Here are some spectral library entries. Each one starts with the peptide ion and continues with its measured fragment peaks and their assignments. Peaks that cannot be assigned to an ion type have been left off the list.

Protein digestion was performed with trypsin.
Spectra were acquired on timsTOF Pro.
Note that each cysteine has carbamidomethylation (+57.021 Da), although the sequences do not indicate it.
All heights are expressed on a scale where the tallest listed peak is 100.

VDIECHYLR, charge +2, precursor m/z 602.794
877.400(100) y6
748.354(71) y5
1105.516(41) y8
990.478(34) y7
588.325(33) y4
451.264(31) y3
859.385(23) y6-H2O
1204.581(17) p
439.204(5) y6++
430.696(5) y6-NH3++
457.233(4) b4
593.784(4) p-H2O++
301.130(3) int(HY)
590.200(3) int(ECHY)
434.242(3) y3-NH3
Est. probability: 99%

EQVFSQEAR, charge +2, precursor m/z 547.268
737.356(100) y6
836.428(82) y7
590.289(70) y5
503.258(20) y4
720.334(20) y6-NH3
486.235(16) b4-H2O
246.158(10) y2
573.264(9) b5-H2O
964.479(5) y8
719.345(5) b6
572.270(4) y5-H2O
229.132(3) y2-NH3
258.110(3) b2
357.178(3) b3
Est. probability: 99%

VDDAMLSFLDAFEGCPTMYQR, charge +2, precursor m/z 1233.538
2466.065(100) p
795.383(21) y6
955.407(15) y7
1012.434(14) y8
1141.474(12) y9
645.295(11) b6
466.241(4) y3
714.308(4) b7-H2O
974.467(4) b9-H2O
992.472(3) b9
879.396(3) b8
1325.598(2) b12
597.283(2) y4
732.323(2) b7
698.328(2) y5
861.372(2) b8-H2O
401.168(2) b4
1671.710(1) b15
1587.671(1) y13
Est. probability: 99%